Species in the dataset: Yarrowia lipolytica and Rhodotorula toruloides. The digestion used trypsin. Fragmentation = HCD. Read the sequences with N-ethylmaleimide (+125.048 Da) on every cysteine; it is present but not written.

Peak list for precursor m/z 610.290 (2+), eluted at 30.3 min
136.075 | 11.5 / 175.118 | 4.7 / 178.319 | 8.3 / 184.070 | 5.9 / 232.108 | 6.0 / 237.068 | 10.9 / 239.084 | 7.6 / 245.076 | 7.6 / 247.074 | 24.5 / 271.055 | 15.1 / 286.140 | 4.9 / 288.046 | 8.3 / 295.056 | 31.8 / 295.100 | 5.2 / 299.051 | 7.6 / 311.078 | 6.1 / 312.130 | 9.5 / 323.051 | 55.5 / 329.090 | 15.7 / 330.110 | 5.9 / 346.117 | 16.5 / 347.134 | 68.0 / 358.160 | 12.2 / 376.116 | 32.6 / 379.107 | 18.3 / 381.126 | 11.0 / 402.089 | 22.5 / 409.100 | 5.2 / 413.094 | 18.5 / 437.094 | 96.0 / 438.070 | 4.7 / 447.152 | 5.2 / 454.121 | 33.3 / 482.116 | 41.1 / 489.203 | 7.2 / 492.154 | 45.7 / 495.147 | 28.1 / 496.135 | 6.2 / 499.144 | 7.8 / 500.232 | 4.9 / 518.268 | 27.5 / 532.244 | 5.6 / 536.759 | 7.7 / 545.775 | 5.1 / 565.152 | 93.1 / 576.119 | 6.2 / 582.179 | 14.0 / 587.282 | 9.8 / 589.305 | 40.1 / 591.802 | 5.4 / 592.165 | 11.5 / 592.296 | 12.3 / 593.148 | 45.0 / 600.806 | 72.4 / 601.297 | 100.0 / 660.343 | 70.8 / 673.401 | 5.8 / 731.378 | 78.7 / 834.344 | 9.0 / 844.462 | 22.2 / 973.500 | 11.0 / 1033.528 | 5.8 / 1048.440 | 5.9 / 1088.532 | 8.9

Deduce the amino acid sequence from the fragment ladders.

Precursor neutral mass is 1218.565 Da (m/z 610.290, charge state 2+).

y series read C-terminus first; origin at water plus a proton (19.018):
y1 175.118: +156.100 = R
y? 518.268: +343.150 = a gap that this step does not resolve
y? 589.305: +71.037 = A
y? 660.343: +71.038 = A
y? 731.378: +71.035 = A
y? 844.462: +113.084 = L/I
y? 973.500: +129.038 = E
y? 1088.532: +115.032 = D
Going from the last y ion to the whole peptide (MH+): 131.04 = M

The b series goes from the N-terminus, and its starting value is a proton (1.007):
b2 247.074: +246.067 = a mass that would fit D + M
b3 376.116: +129.042 = E
b4 489.203: +113.087 = L/I

Sequence with mass gaps: MDELAAA[gap 343.150]R. L = Leu or Ile.

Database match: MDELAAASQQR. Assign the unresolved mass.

SQQ weighs 343.149, for the gap of 343.150.
Peptide mass: 1218.566 Da (calculated).

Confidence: 99%
Identified fragments: {"731.378": "y7", "660.343": "y6", "589.305": "y5", "376.116": "b3", "518.268": "y4", "247.074": "b2", "844.462": "y8", "358.160": "internal DEL", "973.500": "y9", "1088.532": "y10", "489.203": "b4", "175.118": "y1"}